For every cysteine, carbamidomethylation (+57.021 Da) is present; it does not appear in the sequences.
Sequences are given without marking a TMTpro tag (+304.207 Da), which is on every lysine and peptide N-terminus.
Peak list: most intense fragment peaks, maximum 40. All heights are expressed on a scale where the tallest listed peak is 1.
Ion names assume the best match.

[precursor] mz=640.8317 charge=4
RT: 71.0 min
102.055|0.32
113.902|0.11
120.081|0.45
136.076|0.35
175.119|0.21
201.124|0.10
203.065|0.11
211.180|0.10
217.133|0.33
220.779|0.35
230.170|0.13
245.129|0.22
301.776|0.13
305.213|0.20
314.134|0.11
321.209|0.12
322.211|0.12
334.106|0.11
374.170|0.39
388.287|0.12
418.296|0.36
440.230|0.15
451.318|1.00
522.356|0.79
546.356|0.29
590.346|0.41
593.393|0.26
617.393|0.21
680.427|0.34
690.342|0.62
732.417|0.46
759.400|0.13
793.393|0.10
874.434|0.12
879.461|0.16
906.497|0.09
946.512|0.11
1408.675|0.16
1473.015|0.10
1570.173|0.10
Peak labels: 451.32 (y1), 522.36 (y2), 593.39 (y3), 680.43 (y4), 418.30 (b1), 546.36 (b2), 617.39 (b3), 732.42 (b4), 879.46 (b5), 1408.68 (b10), 217.13 (internal-PF-28), 245.13 (internal-PF), 334.11 (internal-ADM[Oxidation]), 374.17 (internal-PFE), 102.06 (E immonium), 120.08 (F immonium), 305.21 (tag ion)
Suggested sequence: IQADM[Oxidation]VDDEAPFEVSAAK
Certainty: 0.99
Next best: nothing close
Formula: C99[13C]14H180N22[15N]4O38S | Calculated monoisotopic mass: 2559.3024 Da | Mass error: -1.8 ppm | Backbone bonds with an ion: 10 of 17 | Neutral mass: 2559.298 Da

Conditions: Sample source (organism): Arabidopsis thaliana. Recorded for this sample: material: seedlings; medium: MS solid medium. The proteins underwent trypsin digestion. Fragmentation: HCD; instrument: Q Exactive HF.